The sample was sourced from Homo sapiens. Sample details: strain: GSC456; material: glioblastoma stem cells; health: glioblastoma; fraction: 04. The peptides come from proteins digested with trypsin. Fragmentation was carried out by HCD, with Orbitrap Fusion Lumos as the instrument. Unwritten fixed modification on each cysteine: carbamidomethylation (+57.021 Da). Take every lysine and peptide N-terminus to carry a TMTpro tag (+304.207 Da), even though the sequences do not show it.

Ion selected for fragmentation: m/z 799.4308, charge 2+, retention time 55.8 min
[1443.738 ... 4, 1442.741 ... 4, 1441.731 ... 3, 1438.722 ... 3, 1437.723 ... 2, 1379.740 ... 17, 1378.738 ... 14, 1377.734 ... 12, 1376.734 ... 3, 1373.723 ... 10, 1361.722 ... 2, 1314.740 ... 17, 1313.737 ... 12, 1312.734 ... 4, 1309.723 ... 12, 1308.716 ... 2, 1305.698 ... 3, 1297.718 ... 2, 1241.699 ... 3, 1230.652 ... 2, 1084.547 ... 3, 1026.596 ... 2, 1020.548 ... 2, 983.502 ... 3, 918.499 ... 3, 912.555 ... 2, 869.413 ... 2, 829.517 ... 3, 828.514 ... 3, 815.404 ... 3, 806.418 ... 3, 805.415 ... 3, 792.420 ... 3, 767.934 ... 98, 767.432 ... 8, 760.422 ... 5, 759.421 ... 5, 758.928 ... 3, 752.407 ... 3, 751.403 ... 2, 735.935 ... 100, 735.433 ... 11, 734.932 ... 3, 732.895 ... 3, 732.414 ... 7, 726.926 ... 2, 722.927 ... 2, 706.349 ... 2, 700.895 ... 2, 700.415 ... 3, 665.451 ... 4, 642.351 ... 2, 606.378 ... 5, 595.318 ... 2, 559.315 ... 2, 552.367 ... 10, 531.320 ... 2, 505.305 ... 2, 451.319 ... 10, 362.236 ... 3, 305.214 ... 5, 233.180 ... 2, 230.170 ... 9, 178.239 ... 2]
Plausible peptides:
1. GM[+15.9949]NM[+15.9949]YLTK	0.90
Modifications: oxidation on M2 and oxidation on M4 | Theoretical neutral mass: 1596.8501 Da | Matched intensity: 11% | Cleavages seen: 5 of 7 | Residues the ladder does not order: M2-M4
Interpreted peaks:
m/z 451.319: y1
m/z 552.367: y2
m/z 665.451: y3
m/z 828.514: y4
m/z 362.236: b1
m/z 559.315: b3-CH4SO
m/z 706.349: b4-CH4SO
m/z 869.413: b5-CH4SO
m/z 595.318: a3
m/z 767.432: prec-CH4SO²⁺
m/z 305.214: whole tag